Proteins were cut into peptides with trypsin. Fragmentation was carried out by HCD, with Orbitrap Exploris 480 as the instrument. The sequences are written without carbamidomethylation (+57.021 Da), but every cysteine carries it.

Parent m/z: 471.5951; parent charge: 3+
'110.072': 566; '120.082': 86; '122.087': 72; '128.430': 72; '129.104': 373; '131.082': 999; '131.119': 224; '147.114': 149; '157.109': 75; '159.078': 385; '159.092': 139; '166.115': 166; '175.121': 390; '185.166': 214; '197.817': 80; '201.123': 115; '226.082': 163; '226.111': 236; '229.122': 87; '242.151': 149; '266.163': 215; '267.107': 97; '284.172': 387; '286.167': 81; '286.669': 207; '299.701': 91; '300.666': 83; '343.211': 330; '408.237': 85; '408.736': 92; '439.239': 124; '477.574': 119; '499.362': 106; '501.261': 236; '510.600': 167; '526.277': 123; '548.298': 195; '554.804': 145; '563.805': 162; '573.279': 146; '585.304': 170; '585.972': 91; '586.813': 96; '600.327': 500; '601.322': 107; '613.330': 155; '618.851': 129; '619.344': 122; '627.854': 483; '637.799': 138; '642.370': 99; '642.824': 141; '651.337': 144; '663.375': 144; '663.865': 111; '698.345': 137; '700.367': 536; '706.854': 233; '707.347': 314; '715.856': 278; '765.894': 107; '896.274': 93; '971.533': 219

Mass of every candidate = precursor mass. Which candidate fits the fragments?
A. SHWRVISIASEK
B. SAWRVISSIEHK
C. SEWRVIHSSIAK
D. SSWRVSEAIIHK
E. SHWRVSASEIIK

Answer: B, SAWRVISSIEHK. The counts of b and y ions that match are 2 for A, 10 for B, 2 for C, 3 for D and 2 for E.

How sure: 99%
Peak identities:
imm(H): 110.072
y1-H2O: 129.104
a2: 131.082
y1: 147.114
b2: 159.078
imm(W): 159.092
int(IS): 201.123
y2-H2O: 266.163
y2: 284.172
b5++: 300.666
b4: 501.261
b5: 600.327
y5: 613.330
y10-H2O++: 618.851
y10-NH3++: 619.344
y10++: 627.854
y11++: 663.375
y6: 700.367